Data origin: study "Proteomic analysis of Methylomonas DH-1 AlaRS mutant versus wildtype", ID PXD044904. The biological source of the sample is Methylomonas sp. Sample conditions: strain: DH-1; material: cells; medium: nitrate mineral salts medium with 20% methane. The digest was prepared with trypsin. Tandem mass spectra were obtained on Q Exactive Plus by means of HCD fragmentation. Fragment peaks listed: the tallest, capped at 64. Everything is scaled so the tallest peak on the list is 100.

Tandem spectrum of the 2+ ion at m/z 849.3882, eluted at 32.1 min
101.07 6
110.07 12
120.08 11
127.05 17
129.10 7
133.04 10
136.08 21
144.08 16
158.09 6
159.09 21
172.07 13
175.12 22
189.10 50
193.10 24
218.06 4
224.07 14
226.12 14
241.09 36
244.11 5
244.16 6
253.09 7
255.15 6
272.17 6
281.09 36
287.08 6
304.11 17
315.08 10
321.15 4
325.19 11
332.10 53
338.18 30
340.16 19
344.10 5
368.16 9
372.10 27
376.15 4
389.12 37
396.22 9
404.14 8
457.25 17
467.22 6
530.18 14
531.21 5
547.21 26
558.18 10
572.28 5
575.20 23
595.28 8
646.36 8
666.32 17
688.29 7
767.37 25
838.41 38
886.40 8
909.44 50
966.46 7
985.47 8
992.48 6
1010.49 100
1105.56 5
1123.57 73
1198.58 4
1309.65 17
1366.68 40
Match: [Carbamidomethyl]-NC[Carbamidomethyl]GWLTAATAQEYR
ID confidence: 0.85
Modified residues: carbamidomethylation on the N-terminus and carbamidomethylation on C2 | Molecular formula: C72H108N22O24S | Bonds covered: 13 of 13 | Residues the ladder does not order: none
Ion assignments:
101.07: Q immonium
133.04: C(cam) immonium
136.08: Y immonium
144.08: a1
158.09: y1-NH3
159.09: W immonium
172.07: b1
175.12: y1
218.06: int(C[Carbamidomethyl]G)
244.11: int(GW)
304.11: a2
315.08: b2-NH3
321.15: y2-NH3
332.10: b2
338.18: y2
372.10: b3-NH3
389.12: b3
404.14: int(C[Carbamidomethyl]GW)
467.22: y3
547.21: a4
558.18: b4-NH3
575.20: b4
595.28: y4
666.32: y5
688.29: b5
767.37: y6
838.41: y7
909.44: y8
992.48: y9-H2O
1010.49: y9
1105.56: y10-H2O
1123.57: y10
1309.65: y11
1366.68: y12